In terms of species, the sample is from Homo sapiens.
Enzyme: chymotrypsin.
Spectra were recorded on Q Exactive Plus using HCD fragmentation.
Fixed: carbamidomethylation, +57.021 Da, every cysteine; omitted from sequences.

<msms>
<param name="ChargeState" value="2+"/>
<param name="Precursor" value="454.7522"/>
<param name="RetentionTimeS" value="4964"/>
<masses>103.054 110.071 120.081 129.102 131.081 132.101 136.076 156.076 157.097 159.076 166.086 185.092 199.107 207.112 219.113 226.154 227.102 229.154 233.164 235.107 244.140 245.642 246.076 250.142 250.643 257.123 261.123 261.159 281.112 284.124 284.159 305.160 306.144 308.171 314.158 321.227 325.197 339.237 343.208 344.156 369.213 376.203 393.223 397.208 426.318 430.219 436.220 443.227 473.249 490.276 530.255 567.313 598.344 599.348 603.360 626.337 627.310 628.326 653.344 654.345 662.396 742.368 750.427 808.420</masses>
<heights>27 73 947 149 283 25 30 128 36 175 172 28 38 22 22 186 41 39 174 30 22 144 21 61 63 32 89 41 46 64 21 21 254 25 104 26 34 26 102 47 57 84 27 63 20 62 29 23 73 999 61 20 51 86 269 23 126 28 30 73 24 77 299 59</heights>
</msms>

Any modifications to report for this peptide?
No, there is none to report.

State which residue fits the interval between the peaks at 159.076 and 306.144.
Gap: 147.068 | Match: phenylalanine (F) | Residue mass: 147.068

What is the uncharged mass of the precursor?
Evaluating 2 × (m/z − 1.00728) gives 907.490 Da.

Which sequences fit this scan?
SAFLPARF - 0.99

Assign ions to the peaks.
mz,ion
120.08,immonium F
131.08,a2
159.08,b2
166.09,y1
219.11,int. AF
233.16,int. FL-CO
245.64,y4++
261.16,int. FL
305.16,y2-NH3
306.14,b3
325.20,int. PAR
393.22,y3
473.25,y4-NH3
490.28,y4
603.36,y5
750.43,y6

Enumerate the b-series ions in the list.
b2 and b3.